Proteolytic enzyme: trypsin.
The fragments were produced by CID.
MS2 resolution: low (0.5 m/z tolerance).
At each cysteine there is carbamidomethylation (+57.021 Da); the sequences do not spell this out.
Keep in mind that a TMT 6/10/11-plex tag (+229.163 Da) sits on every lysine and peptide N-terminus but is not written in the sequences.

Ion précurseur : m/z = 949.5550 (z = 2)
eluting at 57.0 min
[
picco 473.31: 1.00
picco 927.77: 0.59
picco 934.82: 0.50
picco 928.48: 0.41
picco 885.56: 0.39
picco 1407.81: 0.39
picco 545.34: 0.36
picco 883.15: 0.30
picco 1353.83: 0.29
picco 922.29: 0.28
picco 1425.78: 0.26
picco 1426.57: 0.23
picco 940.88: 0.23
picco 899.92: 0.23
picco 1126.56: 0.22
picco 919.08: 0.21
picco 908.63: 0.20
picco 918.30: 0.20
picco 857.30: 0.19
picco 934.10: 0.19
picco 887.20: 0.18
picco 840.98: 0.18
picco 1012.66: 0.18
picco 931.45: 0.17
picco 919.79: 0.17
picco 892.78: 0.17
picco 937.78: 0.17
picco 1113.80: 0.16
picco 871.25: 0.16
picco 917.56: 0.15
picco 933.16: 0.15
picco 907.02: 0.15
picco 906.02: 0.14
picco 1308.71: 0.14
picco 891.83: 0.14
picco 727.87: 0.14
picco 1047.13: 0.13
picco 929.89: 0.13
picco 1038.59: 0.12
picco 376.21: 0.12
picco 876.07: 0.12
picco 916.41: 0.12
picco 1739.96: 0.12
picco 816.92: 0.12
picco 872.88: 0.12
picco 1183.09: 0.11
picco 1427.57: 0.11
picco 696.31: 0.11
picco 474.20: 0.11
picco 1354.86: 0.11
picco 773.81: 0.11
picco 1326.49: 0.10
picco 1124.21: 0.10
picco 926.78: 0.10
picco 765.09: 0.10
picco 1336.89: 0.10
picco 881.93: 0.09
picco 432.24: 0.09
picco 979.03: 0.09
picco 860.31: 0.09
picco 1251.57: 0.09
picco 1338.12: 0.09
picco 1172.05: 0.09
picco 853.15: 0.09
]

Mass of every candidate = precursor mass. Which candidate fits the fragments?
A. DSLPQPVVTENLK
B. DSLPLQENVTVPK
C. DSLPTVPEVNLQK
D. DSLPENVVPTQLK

Answer: B, DSLPLQENVTVPK. Matches (b and y ions) = 4 for A, 10 for B, 4 for C and 5 for D.

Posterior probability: 0.99
Ions assigned: y1 (376.21); y2 (473.31); y10 (1353.83); b2 (432.24); b3 (545.34); b7 (1012.66); b8 (1126.56); b11 (1425.78); b10-H2O (1308.71); b11-H2O (1407.81); y2 isotope (474.20); y10 isotope (1354.86)